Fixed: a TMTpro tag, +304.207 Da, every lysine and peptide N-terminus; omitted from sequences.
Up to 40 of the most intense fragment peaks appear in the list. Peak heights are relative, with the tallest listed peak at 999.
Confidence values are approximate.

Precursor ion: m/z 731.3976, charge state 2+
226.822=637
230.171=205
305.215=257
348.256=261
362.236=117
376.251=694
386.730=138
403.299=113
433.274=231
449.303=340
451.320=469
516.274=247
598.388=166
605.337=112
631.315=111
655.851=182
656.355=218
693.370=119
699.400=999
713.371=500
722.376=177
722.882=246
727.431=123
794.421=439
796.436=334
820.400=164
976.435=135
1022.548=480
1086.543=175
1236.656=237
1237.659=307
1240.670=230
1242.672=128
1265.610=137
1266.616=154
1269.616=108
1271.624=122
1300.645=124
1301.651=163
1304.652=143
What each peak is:
451.320 y1
598.388 y2
727.431 y3
1086.543 y6
376.251 b1
1022.548 y6-CH4SO
348.256 a1
699.400 parent-CH4SO++
722.882 parent-NH3++
305.215 cleaved tag
Top hit: APM(+15.99)DEFK
Probability correct: 0.95
Mods: oxidation on M3 | Molecular formula: C53[13C]14H106N10[15N]4O19S | Calculated monoisotopic mass: 1460.7830 Da | Error: -1.6 ppm | Share of listed intensity explained: 38% | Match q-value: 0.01 | Protein match: Acetylornithine/succinyldiaminopimelate aminotransferase (argD, Q6MRF9) | Residues: 38-44 | Organism: Bdellovibrio bacteriovorus

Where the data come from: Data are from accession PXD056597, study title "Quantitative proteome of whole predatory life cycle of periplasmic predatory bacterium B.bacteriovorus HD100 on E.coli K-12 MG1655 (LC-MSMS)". Organism of origin: Bdellovibrio bacteriovorus HD100. Sample conditions: strain: HD100 and K-12 MG1655; material: cell pellet; genotype: wild type; medium: Ca/HEPES buffer. Proteins were subjected to digestion with trypsin. Instrument = Orbitrap Fusion Lumos.